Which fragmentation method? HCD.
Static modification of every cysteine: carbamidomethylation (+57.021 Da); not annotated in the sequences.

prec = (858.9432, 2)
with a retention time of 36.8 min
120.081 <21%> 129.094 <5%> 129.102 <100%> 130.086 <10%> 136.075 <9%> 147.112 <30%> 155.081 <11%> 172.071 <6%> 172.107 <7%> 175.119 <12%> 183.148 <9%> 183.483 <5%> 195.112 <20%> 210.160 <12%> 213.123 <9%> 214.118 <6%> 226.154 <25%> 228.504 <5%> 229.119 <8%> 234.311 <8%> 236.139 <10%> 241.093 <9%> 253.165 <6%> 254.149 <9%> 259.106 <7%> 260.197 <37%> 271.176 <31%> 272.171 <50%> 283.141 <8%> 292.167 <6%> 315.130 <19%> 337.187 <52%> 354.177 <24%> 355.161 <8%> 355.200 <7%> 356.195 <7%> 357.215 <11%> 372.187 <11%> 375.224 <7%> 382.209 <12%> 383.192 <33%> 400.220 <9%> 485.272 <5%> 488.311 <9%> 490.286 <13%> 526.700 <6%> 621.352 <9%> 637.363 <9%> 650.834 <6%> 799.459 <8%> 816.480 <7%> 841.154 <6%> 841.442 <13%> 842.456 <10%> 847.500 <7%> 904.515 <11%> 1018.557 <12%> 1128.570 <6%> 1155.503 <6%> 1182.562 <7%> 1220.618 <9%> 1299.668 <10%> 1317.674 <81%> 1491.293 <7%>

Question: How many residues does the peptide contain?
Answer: Its length is 15 residues.

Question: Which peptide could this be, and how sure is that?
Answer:
1) (carb)-KVEPSDNGPLFTELK	99%

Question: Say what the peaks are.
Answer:
ion	m/z
y1-H2O	129.102
y12	1317.674
y2	260.197
b3-NH3	383.192
b2	271.176
y1	147.112
imm(F)	120.081
y4	490.286
y9	1018.557
b3-H2O	382.209
y8	904.515
y12-H2O	1299.668
y1-NH3	130.086
b2-NH3	254.149
y11	1220.618
y5	637.363
b3	400.220
b1	172.107
y7	847.500
y12-NH3++	650.834
b2-H2O	253.165

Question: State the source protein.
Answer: Serine/threonine-protein kinase VRK1 (VRK1, Q99986), residues 71 to 85.

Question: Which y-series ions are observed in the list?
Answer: y1, y2, y4, y5, y7, y8, y9, y11 and y12.

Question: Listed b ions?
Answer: b1, b2 and b3.

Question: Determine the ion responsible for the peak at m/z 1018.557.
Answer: That's y9 at m/z 1018.557, in other words the last 9 residues (NGPLFTELK), charge 1+.